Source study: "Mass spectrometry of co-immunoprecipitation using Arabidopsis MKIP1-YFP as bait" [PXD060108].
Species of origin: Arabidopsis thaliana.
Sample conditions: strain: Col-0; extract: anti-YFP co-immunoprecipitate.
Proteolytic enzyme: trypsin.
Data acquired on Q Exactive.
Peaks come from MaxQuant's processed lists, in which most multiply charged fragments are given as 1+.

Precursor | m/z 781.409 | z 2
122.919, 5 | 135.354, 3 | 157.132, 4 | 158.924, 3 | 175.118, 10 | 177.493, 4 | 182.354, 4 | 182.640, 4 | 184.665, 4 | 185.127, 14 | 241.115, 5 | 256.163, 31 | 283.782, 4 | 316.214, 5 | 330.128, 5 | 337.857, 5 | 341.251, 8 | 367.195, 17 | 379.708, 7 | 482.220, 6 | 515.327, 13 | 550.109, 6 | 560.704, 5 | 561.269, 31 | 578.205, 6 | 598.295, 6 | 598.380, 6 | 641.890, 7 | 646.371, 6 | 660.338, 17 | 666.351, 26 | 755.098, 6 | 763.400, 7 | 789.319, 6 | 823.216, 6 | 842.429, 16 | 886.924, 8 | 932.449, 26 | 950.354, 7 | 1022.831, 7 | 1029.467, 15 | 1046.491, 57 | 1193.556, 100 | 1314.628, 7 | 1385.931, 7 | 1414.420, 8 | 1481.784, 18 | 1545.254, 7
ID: ALAIFNSNAVGNGSAR [99%]
Modified residues: none; Elemental formula: C66H108N22O22; Theoretical neutral mass: 1560.8009 Da; Bonds covered: 8 of 15; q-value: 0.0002; Neutral mass: 1560.803 Da
Marked peaks: 175.118 is y1 | 561.269 is y6 | 660.338 is y7 | 932.449 is y10 | 1046.491 is y11 | 1193.556 is y12 | 185.127 is b2 | 256.163 is b3 | 1029.467 is y11-NH3 | 157.132 is a2